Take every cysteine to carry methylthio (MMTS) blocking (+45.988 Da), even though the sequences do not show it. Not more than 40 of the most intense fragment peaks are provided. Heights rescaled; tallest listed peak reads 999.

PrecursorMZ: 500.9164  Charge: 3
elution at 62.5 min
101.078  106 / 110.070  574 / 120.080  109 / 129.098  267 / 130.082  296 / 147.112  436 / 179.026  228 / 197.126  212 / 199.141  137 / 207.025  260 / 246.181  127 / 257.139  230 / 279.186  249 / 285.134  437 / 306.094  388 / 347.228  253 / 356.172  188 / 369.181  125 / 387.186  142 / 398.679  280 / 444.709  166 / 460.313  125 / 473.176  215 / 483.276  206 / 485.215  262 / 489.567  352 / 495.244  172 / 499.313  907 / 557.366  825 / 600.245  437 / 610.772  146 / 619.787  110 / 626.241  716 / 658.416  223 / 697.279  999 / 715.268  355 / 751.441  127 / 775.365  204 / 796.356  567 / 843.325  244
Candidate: HFAEDDQTPLTVK
How sure: 99%
Not ruled out: none found
PTMs: none; Elemental formula: C66H101N17O23; Monoisotopic mass: 1499.7256 Da; Error: +1.2 ppm; Explained intensity: 42%; From protein: Inhibitor_I29 domain-containing protein (HPBE_LOCUS856, A0A183F3W3); Neutral mass: 1499.727 Da
Peak identities: imm(H) 110.070, imm(F) 120.080, y1 147.112, y2 246.181, a2 257.139, y5²⁺ 279.186, b2 285.134, y3 347.228, b3 356.172, y4 460.313, b4 485.215, p-NH3³⁺ 495.244, y5 557.366, b5 600.245, y6 658.416, b6 715.268, b7 843.325

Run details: Species of origin: Heligmosomoides polygyrus bakeri. Sample details: material: excretory-secretory products; time: L4 stage (6 days post infection). Digested with trypsin. MS used: LTQ Orbitrap Elite.